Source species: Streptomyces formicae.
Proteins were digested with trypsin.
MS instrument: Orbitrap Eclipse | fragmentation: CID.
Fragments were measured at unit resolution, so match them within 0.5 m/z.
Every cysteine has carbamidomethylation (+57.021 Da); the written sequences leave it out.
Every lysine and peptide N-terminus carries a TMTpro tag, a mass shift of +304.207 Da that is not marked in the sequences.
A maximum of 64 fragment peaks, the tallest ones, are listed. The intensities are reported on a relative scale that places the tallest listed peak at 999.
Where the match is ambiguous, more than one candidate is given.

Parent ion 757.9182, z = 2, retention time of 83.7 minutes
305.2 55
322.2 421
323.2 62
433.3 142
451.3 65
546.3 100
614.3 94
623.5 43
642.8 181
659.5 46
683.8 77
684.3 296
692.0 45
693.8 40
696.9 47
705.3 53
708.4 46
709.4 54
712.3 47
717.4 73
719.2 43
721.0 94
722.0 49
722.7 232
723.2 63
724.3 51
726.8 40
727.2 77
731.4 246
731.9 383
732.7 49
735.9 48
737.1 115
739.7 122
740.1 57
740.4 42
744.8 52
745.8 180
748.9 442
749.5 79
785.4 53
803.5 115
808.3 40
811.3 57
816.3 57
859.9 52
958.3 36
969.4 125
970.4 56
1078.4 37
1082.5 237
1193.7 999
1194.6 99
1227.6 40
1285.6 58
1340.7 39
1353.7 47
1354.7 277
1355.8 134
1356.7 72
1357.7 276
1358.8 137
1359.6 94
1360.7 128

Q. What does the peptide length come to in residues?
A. The peptide is 10 residues long.

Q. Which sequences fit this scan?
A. QLGTVFQDFR - 0.99

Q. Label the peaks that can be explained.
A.
b8+	1193.7
parent-H2O++	748.9
y2+	322.2
y9+	1082.5
b1+	433.3
y8+	969.4
b5+	803.5
b2+	546.3
b8+ 13C	1194.6
y6+	811.3
y8+ 13C	970.4
y2-NH3+	305.2
y5+	712.3
b9+	1340.7